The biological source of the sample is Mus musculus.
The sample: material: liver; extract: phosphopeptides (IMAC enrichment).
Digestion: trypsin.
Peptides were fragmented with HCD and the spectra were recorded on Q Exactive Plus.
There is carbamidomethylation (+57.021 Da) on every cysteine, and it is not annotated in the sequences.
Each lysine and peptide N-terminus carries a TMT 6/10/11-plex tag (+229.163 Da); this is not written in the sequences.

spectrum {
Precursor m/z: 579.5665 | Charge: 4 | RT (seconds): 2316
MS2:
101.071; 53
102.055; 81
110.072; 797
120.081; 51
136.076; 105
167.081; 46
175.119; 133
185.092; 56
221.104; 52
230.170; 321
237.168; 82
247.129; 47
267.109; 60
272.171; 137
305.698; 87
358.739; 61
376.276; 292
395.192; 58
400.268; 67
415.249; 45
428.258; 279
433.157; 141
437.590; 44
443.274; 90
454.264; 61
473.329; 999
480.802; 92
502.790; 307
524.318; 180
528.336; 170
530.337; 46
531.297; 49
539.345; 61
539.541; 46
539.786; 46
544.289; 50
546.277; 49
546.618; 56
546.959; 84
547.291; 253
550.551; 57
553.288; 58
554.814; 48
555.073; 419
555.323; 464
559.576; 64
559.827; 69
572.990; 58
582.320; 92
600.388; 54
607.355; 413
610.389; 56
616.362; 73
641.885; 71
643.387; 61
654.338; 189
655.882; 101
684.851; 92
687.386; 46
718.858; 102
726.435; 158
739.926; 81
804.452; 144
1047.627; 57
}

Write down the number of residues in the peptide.
14 residues long.

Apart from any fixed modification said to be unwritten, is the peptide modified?
Yes, it is modified: phosphorylation on S7.

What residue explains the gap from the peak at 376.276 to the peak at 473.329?
Peak-to-peak difference 97.053; matches proline (P), residue mass 97.053.

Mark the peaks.
* 102.06 = imm(E)
* 110.07 = imm(H)
* 167.08 = int SP-H2O
* 185.09 = int SP
* 230.17 = intact tag
* 237.17 = y2++
* 267.11 = int EH
* 305.70 = y3++
* 358.74 = b2++
* 376.28 = y1
* 395.19 = int PPAE
* 454.26 = y6++
* 473.33 = y2
* 480.80 = b4++
* 502.79 = y7++
* 524.32 = b5++
* 555.07 = precursor-H3PO4++++
* 555.32 = precursor-H3PO4++++ M+1
* 607.36 = b7-H3PO4++
* 610.39 = y3
* 655.88 = b8-H3PO4++
* 739.93 = b10-H3PO4++
* 804.45 = b11-H3PO4++
* 1047.63 = b5

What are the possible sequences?
1. KELMSPS[+79.9663]PPAEHPK (0.99)

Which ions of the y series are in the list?
y1, y2, y3, y6 and y7.

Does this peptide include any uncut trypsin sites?
1, on the C-terminal side of K1.

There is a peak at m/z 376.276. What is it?
The identity of the m/z 376.276 peak is y1: the last residue (K), charge 1+.